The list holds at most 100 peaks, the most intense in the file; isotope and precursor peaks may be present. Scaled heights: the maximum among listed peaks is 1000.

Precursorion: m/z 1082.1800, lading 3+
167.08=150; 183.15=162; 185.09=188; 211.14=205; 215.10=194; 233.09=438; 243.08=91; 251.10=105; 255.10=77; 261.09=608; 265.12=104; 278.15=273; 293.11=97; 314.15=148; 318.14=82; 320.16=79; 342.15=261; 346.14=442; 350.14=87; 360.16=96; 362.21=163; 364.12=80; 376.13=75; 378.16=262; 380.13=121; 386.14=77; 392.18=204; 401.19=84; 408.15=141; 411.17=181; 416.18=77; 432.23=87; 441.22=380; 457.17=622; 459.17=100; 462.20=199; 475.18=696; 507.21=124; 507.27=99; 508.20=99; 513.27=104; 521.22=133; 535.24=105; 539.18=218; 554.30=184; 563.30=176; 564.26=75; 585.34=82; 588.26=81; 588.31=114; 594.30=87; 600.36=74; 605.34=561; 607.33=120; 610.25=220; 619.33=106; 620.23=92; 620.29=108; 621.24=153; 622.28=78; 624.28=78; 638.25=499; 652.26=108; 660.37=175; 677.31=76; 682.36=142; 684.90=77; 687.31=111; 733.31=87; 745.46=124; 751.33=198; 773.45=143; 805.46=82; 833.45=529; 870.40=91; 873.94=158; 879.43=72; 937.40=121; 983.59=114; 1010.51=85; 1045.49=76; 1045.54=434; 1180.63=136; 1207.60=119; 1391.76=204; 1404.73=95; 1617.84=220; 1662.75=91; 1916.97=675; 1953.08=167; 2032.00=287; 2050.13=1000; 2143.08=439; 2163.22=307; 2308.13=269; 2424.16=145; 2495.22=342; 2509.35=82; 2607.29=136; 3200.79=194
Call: EMVDYIADYLDGIEGRPVYPDVEPGYLR, firm
Calculated monoisotopic mass: 3243.5434 Da
Intensity explained: 43%
Cleavages seen: 14 of 27
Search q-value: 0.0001
Order taken from the database: E1-M2, A7-D8, Y9-L10, G12-I13, G15-R16, P17-Y19, P20-D21, V22-E23, P24-R28
Fragment assignments: 233.09 a2, 243.08 b2-18, 261.09 b2, 342.15 b3-18, 346.14 internal-MVD, 360.16 b3, 392.18 internal-DYI, 457.17 b4-18, 475.18 b4, 507.21 internal-DYLD, 588.31 y5-17, 605.34 y5, 610.25 a5, 620.23 b5-18, 638.25 b5, 733.31 b6-18, 751.33 b6, 833.45 y7, 873.94 y15^2+, 937.40 b8, 1045.54 y9, 1404.73 y12, 1617.84 y14, 1916.97 y17, 2032.00 y18, 2308.13 y20, 2607.29 y23

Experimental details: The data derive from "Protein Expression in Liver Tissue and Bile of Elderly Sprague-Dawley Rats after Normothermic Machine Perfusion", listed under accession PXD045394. The sample derives from Rattus norvegicus. The study asks how donor age affects liver graft quality during normothermic ex vivo machine perfusion. Livers from 3- and 12-month-old rats were either perfused for 6 hours at 37 °C or kept in static cold storage as reference (6 per group). Liver tissue and bile after perfusion were analysed by label-free proteomics. Sample details: strain: Sprague-Dawley; material: liver tissue. Protease for the digest: trypsin. MS instrument: impact II.